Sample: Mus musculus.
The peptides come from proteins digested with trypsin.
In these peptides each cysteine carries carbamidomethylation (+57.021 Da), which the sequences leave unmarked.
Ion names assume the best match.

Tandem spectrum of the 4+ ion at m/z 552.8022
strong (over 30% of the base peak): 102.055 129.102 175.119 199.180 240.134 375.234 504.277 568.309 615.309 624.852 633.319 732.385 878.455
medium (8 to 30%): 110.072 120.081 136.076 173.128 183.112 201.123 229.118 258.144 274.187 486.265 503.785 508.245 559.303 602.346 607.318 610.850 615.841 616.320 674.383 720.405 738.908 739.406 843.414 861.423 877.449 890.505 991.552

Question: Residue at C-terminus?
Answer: R, arginine.

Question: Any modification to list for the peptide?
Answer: No.

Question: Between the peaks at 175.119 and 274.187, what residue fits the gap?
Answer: They sit 99.068 apart, and that matches valine (V) (residue mass 99.068).

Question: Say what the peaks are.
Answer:
ion	m/z
a1	102.055
imm. H	110.072
internal-TV-CO	173.128
y1	175.119
internal-TV-H2O	183.112
internal-TV	201.123
internal-VE	229.118
b2-H2O	240.134
b2	258.144
y2	274.187
y3	375.234
y4-H2O	486.265
y4	504.277
b10-H2O++	559.303
b10++	568.309
y5-H2O	615.309
b11-H2O++	615.841
b11++	624.852
y5	633.319
b12++	674.383
y6	732.385
b13++	738.908
b13++ iso1	739.406
y7-H2O	843.414
y7	861.423

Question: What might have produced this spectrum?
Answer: EKTVAVLEHQLVEVEETVR
How sure: 99%
Could also be: nothing close

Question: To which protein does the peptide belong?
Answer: Tripartite motif-containing protein 72 (Trim72, Q1XH17), residues 148 to 166.

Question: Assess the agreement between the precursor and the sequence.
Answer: The theoretical value, m/z 552.8022, yields a relative error of 0.0 ppm.

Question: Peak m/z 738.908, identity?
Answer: The signal at m/z 738.908 corresponds to b13++, namely the first 13 residues (EKTVAVLEHQLVE), charge 2+.